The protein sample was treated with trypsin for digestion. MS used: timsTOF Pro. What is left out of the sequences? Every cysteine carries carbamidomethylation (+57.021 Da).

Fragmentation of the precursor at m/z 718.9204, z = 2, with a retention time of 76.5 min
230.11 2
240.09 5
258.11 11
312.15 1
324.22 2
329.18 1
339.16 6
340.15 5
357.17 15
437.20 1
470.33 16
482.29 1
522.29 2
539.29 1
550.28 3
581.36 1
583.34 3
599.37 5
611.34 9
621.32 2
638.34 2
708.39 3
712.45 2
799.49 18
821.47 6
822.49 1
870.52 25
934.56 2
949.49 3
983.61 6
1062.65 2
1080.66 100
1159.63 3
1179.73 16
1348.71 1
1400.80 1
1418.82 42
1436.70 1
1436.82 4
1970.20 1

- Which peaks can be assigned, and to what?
  470.33 = y4; 599.37 = y5; 712.45 = y6; 799.49 = y7; 870.52 = y8; 983.61 = y9; 1080.66 = y10; 1179.73 = y11; 258.11 = b2; 357.17 = b3; 638.34 = b6; 581.36 = y5-H2O; 1062.65 = y10-H2O; 240.09 = b2-H2O; 339.16 = b3-H2O; 340.15 = b3-NH3; 437.20 = b4-NH3; 550.28 = b5-NH3; 621.32 = b6-NH3; 949.49 = b9-H2O; 1159.63 = b11-H2O; 230.11 = a2; 329.18 = a3; 1436.82 = precursor; 324.22 = int(PII); 482.29 = int(PLASL); 611.34 = int(PLASLE)

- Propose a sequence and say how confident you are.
  1. QEVPLASLEPIIK: firm, 99%